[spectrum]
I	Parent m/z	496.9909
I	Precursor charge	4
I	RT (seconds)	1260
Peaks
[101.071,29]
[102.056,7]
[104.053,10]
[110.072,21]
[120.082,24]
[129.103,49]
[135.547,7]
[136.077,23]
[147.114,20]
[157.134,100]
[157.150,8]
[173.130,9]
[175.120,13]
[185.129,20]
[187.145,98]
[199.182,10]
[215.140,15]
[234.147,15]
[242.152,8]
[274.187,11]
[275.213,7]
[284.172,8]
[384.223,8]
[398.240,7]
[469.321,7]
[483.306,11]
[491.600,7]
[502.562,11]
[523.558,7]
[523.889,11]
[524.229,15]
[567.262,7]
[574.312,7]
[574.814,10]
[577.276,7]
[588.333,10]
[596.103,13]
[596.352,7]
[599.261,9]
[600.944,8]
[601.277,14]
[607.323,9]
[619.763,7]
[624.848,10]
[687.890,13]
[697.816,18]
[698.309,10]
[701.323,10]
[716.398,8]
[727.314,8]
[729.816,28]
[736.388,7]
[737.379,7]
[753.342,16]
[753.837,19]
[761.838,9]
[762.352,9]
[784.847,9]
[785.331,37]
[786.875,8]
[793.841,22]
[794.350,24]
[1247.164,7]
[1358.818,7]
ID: AITLQGYKDHMQM[+15.9949]SMSK
Match confidence: 50%
Alternative assignments: AITLQGYKDHMQMSM[+15.9949]SK (prob. 50%)
Protein match: Heterodisulfide reductase subunit A (SAMN02745219_00967, A0A1M6DM15); Measured neutral mass: 1983.934 Da
Labelled peaks for the leading candidate: 101.071 [imm. Q] | 104.053 [imm. M] | 110.072 [imm. H] | 129.103 [y1-H2O] | 136.077 [imm. Y] | 147.114 [y1] | 157.134 [a2] | 185.129 [b2] | 234.147 [y2] | 567.262 [y14+++] | 599.261 [y5] | 600.944 [y15+++] | 601.277 [y15+++ isotope] | 697.816 [y12-CH4SO++] | 727.314 [y6] | 729.816 [y12++] | 784.847 [y13-H2O++] | 785.331 [y13-NH3++] | 793.841 [y13++] | 794.350 [y13++ isotope]

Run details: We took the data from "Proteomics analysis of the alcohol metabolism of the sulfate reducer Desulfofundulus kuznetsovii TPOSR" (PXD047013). Taxonomy: Desulfofundulus sp. TPOSR. Conditions of this sample: strain: TPOSR (DSM 110707); genome: GCF_011393055.1; material: cells; treatment: lactate (20 mM) as electron donor; time: mid-exponential phase. The sample was digested using trypsin. The mass spectrometer used was Orbitrap Exploris 480, with HCD as the fragmentation method.